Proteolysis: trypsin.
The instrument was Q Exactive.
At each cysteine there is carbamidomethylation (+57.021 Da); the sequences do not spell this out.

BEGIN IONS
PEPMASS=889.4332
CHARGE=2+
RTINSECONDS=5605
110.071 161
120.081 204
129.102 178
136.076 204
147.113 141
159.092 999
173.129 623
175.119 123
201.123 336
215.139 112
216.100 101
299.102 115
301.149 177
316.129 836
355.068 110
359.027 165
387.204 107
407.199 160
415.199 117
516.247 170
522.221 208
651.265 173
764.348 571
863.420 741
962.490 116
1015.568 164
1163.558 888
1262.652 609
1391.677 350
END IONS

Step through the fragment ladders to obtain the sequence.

Since the precursor at m/z 889.4332 has charge 2+, its neutral mass is 1776.852 Da.

We read the y series from the C-terminus, starting from water plus a proton (19.018):
y1 147.113: +128.095 = K
y3 407.199: +260.086 = a gap that fits E + M (order open)
y4 522.221: +115.022 = D
y5 651.265: +129.044 = E
y6 764.348: +113.083 = L/I
y7 863.420: +99.072 = V
y8 962.490: +99.070 = V
y10 1163.558: +201.068 = a gap that fits N + S (order open)
y12 1391.677: +228.119 = a gap that fits D + L/I, or E + V (order open)
The whole peptide (MH+) lies 386.18 above the last y ion, matching a gap of unknown composition

From the N-terminus, the b series, with one proton (1.007) as its origin:
b2 201.123: +200.116 = a gap that fits L/I + S, or T + V (order open)
b3 387.204: +186.081 = W
b4 516.247: +129.043 = E

From b 516.247, y 1163.558 and the neutral mass: 99.06 = V

What the steps support is [200.116]WEV[201.068]VVLED[260.086]K; they leave the rest open. Read L as L or I.

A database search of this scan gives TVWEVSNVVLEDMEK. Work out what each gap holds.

The gap of 200.116 is TV, calculated 200.116.
The gap of 201.068 is SN, calculated 201.075.
The gap of 260.086 is ME, calculated 260.083.
The peptide's calculated mass is 1776.860 Da.

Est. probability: 99%
Fragment matches: 147.113 -> y_1; 407.199 -> y_3; 522.221 -> y_4; 651.265 -> y_5; 764.348 -> y_6; 863.420 -> y_7; 962.490 -> y_8; 1163.558 -> y_10; 1262.652 -> y_11; 1391.677 -> y_12; 201.123 -> b_2; 387.204 -> b_3; 516.247 -> b_4; 129.102 -> y_1-H2O; 173.129 -> a_2; 301.149 -> internal VSN; 316.129 -> internal WE; 415.199 -> internal VWE; 159.092 -> imm W